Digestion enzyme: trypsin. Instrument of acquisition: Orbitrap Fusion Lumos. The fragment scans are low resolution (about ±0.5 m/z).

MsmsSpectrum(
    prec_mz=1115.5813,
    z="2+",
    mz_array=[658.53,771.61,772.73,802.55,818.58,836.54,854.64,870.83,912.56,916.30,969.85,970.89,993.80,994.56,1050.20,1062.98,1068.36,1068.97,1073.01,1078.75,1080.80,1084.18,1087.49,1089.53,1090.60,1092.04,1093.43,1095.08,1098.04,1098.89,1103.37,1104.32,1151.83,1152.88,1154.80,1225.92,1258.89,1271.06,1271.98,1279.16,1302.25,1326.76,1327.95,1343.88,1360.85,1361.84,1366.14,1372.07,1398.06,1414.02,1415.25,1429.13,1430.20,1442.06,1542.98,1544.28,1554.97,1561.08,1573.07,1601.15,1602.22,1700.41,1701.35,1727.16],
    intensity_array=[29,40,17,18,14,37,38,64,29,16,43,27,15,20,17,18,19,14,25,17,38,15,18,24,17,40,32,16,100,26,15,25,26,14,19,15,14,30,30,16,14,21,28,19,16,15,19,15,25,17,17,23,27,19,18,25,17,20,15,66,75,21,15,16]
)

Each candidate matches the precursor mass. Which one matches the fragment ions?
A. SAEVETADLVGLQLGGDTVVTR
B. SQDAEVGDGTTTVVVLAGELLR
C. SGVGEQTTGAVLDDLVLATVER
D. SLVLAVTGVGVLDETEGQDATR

Option B: SQDAEVGDGTTTVVVLAGELLR. The b and y ions that match come to 4 for A, 14 for B, 5 for C and 0 for D.

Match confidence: 99%
Fragment assignments:
658.53,y6
771.61,y7
772.73,y7 M+1
802.55,b8
870.83,y8
969.85,y9
970.89,y9 M+1
1068.97,y10
1271.06,y12
1271.98,y12 M+1
1343.88,b14-NH3
1360.85,b14
1361.84,b14 M+1
1372.07,y13
1429.13,y14
1544.28,y15
1554.97,b16-H2O
1573.07,b16
1601.15,y16
1602.22,y16 M+1
1700.41,y17
1701.35,y17 M+1